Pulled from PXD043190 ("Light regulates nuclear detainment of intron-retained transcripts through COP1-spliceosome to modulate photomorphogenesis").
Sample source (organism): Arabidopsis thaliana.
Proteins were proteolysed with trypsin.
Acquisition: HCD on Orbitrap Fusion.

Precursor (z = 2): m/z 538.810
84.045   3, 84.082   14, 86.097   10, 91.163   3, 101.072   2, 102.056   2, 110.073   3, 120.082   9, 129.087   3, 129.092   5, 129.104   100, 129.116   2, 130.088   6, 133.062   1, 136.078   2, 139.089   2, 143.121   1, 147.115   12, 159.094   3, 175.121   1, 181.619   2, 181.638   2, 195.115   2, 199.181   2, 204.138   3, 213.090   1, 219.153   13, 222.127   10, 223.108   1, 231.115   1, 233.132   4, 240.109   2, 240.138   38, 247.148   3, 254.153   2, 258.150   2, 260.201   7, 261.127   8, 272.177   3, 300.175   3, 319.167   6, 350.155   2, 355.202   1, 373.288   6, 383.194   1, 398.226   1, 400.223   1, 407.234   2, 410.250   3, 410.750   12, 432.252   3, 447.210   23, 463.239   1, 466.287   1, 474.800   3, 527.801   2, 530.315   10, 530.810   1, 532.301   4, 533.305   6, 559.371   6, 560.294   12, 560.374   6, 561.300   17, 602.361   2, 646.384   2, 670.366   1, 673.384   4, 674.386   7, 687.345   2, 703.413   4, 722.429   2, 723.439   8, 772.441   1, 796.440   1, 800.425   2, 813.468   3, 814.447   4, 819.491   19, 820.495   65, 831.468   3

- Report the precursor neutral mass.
  First m/z − 1.00728, then × 2: 1075.605 Da.

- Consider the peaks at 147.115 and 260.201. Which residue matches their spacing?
  The residue matching the gap of 113.086 is leucine or isoleucine (L/I), residue mass 113.084.

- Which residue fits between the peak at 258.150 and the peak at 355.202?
  Gap 97.052: proline (P), residue mass 97.053.

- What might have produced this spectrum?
  EKPYWIIK
Reliability: 98%
Not ruled out: n/a

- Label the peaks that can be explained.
  84.045: E-H2O immonium, 84.082: K-NH3 immonium, 86.097: L/I immonium, 102.056: a1, 129.104: y1-H2O, 130.088: y1-NH3, 136.078: Y immonium, 147.115: y1, 159.094: W immonium, 240.138: b2-H2O, 258.150: b2, 260.201: y2, 355.202: b3, 373.288: y3, 400.223: b6-H2O²⁺, 410.250: y6²⁺, 447.210: internal PYW, 463.239: internal YWI, 559.371: y4, 560.294: internal PYWI, 673.384: internal PYWII, 722.429: y5, 819.491: y6

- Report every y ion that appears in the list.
  y1, y2, y3, y4, y5 and y6.